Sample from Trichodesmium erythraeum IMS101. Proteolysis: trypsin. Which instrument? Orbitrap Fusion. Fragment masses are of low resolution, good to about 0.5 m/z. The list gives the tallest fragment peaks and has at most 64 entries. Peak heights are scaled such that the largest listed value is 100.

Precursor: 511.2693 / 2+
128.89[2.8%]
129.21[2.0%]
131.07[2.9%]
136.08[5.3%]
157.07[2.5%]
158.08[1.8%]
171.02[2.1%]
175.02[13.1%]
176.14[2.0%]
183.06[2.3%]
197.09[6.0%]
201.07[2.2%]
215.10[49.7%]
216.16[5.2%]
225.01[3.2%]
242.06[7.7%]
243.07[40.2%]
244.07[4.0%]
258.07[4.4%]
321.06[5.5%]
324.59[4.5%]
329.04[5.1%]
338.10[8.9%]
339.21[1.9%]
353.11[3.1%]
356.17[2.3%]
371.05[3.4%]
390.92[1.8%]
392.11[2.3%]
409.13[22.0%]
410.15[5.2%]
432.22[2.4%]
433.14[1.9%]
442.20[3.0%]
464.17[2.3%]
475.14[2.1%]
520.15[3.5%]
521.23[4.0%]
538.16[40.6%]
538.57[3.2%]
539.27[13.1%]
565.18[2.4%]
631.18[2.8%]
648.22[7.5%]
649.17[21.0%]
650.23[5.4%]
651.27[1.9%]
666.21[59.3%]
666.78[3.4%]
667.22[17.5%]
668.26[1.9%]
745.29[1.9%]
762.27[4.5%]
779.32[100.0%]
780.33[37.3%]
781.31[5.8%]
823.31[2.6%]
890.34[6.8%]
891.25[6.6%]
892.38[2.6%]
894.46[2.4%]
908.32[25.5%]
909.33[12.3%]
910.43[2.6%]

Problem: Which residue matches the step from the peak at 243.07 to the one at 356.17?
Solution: The gap is 113.10, which matches leucine or isoleucine (L/I), residue mass 113.08.

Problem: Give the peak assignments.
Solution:
Imm-Y 136.08
y1-H2O 157.07
y1 175.02
a2 215.10
b2-H2O 225.01
b2 243.07
y2-NH3 321.06
y2 or b3-H2O 338.10
b3 356.17
y3-NH3 392.11
y3 409.13
y3 13C 410.15
y4-H2O 520.15
y4-NH3 521.23
y4 538.16
y5-H2O 648.22
y5-NH3 649.17
y5-NH3 13C 650.23
y5 666.21
y6-NH3 762.27
y6 779.32
y6 13C 780.33
y7-H2O 890.34
y7 908.32
y7 13C 909.33

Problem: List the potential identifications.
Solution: LEIQEAYR
Posterior probability: 0.99
Other candidates: -

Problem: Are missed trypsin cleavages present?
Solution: Count: 0.

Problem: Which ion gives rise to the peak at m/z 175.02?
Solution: That's y1 at m/z 175.02, in other words the last residue (R), charge 1+.

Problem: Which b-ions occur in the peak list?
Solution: b2 and b3.